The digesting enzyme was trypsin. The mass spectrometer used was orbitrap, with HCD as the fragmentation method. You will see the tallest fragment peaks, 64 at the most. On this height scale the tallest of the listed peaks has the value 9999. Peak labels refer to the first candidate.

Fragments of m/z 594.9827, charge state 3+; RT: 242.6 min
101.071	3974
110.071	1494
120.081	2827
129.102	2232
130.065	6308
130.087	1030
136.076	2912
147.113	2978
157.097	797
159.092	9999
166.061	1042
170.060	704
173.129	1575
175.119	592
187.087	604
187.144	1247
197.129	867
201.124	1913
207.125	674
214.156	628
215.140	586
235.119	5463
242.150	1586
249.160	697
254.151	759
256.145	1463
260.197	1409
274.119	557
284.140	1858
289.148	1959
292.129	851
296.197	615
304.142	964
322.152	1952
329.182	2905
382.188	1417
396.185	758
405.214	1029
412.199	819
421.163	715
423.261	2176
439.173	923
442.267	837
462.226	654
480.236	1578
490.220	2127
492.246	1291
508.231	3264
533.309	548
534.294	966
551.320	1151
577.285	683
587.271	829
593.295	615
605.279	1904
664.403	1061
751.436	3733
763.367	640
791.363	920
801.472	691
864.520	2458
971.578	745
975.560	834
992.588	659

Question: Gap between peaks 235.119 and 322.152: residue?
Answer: The two peaks differ by 87.033; this matches serine (S), residue mass 87.032.

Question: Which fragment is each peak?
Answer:
- 147.113: y1
- 260.197: y2
- 423.261: y3
- 551.320: y4
- 664.403: y5
- 751.436: y6
- 864.520: y7
- 992.588: y8
- 235.119: b2
- 322.152: b3
- 508.231: b4
- 605.279: b5
- 791.363: b6
- 396.185: b6(2+)
- 129.102: y1-H2O
- 130.087: y1-NH3
- 533.309: y4-H2O
- 534.294: y4-NH3
- 975.560: y8-NH3
- 304.142: b3-H2O
- 490.220: b4-H2O
- 587.271: b5-H2O
- 207.125: a2
- 480.236: a4
- 577.285: a5
- 763.367: a6
- 173.129: int(IS-CO)
- 201.124: int(IS)
- 214.156: int(QI-CO)
- 242.150: int(QI)
- 256.145: int(WP-CO)
- 274.119: int(SW)
- 284.140: int(WP)
- 292.129: int(QY)
- 329.182: int(QIS)
- 405.214: int(LQY)
- 412.199: int(PWQ)
- 442.267: int(QISL)
- 492.246: int(SLQY)
- 101.071: Q immonium
- 110.071: H immonium
- 136.076: Y immonium
- 159.092: W immonium

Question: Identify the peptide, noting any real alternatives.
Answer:
1) PHSWPWQISLQYLK, probability 99%

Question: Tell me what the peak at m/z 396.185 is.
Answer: Peak at m/z 396.185, assigned b6(2+): the first 6 residues (PHSWPW), charge 2+.